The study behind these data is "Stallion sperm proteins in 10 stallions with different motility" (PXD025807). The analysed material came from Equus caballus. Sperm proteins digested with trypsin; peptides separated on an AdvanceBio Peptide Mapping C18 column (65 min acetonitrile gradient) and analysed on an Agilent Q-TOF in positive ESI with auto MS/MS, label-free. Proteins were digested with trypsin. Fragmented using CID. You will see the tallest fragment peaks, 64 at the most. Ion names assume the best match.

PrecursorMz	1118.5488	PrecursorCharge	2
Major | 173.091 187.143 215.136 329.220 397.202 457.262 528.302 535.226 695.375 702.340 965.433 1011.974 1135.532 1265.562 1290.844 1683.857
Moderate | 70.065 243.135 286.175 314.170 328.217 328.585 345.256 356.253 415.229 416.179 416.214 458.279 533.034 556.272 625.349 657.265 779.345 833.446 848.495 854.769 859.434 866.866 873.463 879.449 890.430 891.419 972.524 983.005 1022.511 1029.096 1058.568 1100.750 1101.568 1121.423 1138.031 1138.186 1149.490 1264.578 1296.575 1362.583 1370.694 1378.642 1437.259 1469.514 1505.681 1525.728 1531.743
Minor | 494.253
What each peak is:
- y4, 535.226
- y6, 779.345
- y7, 965.433
- y9, 1135.532
- y10, 1264.578
- y15++, 890.430
- b2, 215.136
- b3, 328.217
- b4, 457.262
- b5, 528.302
- b6, 625.349
- b8, 859.434
- b9, 972.524
- b10, 1101.568
- b15-H2O, 1683.857
- a2, 187.143
- IEA internal, 314.170
- imm P, 70.065
Call: TIIEAPSFLEGLWMIMNDR (fairly confident, 90%)
Modifications: none; Elemental formula: C101H158N24O29S2; Precursor error: -10.6 ppm; Explained intensity: 41%; Bonds covered: 11 of 18; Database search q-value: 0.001; From protein: Dpy-19 like 2 (DPY19L2, A0A3Q2GVU4); Location: 173-191; Neutral mass: 2235.083 Da; Order taken from the database: T1-I2, S7-F8, G11-L12, M14-I15, M16-R19